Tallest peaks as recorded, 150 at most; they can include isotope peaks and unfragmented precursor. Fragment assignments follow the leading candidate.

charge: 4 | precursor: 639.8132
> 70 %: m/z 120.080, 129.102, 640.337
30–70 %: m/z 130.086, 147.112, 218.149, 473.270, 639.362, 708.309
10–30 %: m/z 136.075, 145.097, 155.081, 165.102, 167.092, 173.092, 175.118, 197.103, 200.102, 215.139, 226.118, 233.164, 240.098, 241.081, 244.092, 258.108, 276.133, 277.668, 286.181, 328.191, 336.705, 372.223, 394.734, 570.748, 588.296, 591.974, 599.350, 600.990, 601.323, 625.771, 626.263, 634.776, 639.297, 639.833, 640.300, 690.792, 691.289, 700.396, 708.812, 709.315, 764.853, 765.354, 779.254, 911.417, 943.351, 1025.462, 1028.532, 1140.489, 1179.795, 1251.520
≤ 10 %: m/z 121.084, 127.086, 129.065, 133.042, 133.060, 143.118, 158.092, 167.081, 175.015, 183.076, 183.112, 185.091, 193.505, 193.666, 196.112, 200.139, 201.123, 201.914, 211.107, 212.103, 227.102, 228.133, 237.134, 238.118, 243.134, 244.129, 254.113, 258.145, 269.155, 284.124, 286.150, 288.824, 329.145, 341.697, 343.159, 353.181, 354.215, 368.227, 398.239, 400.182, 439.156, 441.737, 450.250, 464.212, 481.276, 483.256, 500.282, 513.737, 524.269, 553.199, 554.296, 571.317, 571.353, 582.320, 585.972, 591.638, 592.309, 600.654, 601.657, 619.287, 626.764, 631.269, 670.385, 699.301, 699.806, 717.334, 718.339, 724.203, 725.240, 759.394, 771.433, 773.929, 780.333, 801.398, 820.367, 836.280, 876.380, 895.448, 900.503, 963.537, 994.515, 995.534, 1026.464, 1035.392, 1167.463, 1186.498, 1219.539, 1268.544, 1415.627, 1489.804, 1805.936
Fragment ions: y1 at 147.112, y2 at 218.149, y5 at 473.270, y6 at 588.296, y7 at 717.334, y8 at 911.417, y9 at 1025.462, y10 at 1140.489, y10(2+) at 570.748, y11 at 1268.544, y11(2+) at 634.776, y12(2+) at 708.309, y13(2+) at 764.853, b2(2+) at 129.102, b3 at 372.223, b4 at 500.282, b5 at 599.350, b6 at 700.396, b7 at 771.433, b8(2+) at 450.250, b9 at 1028.532, b10(2+) at 571.317, y1-NH3 at 130.086, y2-H2O at 200.139, y2-NH3 at 201.123, y4-H2O at 398.239, y5-H2O(2+) at 228.133, y11-NH3 at 1251.520, y11-H2O(2+) at 625.771, y11-NH3(2+) at 626.263, y12-H2O(2+) at 699.301, y14-H2O(2+) at 820.367, b3-H2O at 354.215, b4-NH3 at 483.256, b5-NH3 at 582.320, b6-H2O(2+) at 341.697, b8-NH3(2+) at 441.737, a5 at 571.353, GP-CO internal at 127.086, TA-CO internal at 145.097, GP internal at 155.081, TA internal at 173.092, AQ internal at 200.102, EI-CO internal at 215.139, QE-H2O internal at 240.098, EI internal at 243.134, DQ internal at 244.092, KD internal at 244.129, QE internal at 258.108, FQ internal at 276.133, AQE internal at 329.145, DQV internal at 343.159, H[Carbamidomethyl]ED internal at 439.156, DNH[Carbamidomethyl]E internal at 553.199, imm(F) at 120.080, imm(F) iso1 at 121.084, y11-NH3(2+) iso1 at 626.764, y12-H2O(2+) iso1 at 699.806, y12(2+) iso1 at 708.812, y12(2+) iso2 at 709.315, y7 iso1 at 718.339, y13(2+) iso1 at 765.354, y9 iso1 at 1026.464
Ranked matches:
- KKDQVTAQEIFQDNH[Carbamidomethyl]EDGPTAK: probable
Mods: carbamidomethylation on H15
Calculated mass: 2555.2252 Da
Matched intensity: 53%
Cleavages seen: 18 of 21
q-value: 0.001
Species: Homo sapiens
Precursor neutral mass: 2555.224 Da

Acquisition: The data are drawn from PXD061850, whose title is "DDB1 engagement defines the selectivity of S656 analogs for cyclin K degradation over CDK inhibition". Derived from Homo sapiens. Sample details: strain: OCI-AML5; material: cells. The enzyme used for digestion was trypsin. Measured on Q Exactive HF (HCD).